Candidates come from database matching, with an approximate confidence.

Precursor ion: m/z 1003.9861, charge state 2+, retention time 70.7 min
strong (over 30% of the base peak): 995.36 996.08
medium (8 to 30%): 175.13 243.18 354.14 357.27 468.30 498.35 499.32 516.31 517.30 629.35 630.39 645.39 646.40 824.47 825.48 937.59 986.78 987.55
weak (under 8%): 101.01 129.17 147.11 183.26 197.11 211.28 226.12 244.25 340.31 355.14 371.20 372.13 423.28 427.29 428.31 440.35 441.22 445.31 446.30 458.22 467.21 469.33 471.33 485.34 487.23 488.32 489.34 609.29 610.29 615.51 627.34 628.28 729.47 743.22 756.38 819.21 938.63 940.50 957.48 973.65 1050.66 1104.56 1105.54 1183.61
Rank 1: QNQSWEITLFDEQGRR
Estimated confidence: fairly confident
Modified residues: none
Monoisotopic mass: 2005.9606 Da
Matched intensity: 32%
Precursor neutral mass: 2005.958 Da
Marked peaks: 101.01 is a1 | 175.13 is y1 | 226.12 is b2-NH3 | 243.18 is b2 | 354.14 is b3-NH3 | 371.20 is b3 | 440.35 is b4-H2O | 441.22 is b4-NH3 | 458.22 is b4 | 498.35 is y4-H2O | 499.32 is y4-NH3 | 516.31 is y4 | 645.39 is y5 | 646.40 is y5 isotope | 756.38 is b6-NH3 | 995.36 is p-H2O 2+ | 1104.56 is y9-NH3

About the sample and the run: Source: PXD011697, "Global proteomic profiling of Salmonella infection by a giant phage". Conditions of this sample: organism: Salmonella enterica serovar Typhimurium; material: cells; medium: M9CA medium with glucose. Digestion of the proteins employed trypsin. The experiment used Orbitrap Fusion Lumos as its mass spectrometer. Expect fragment mass errors of up to 0.5 m/z.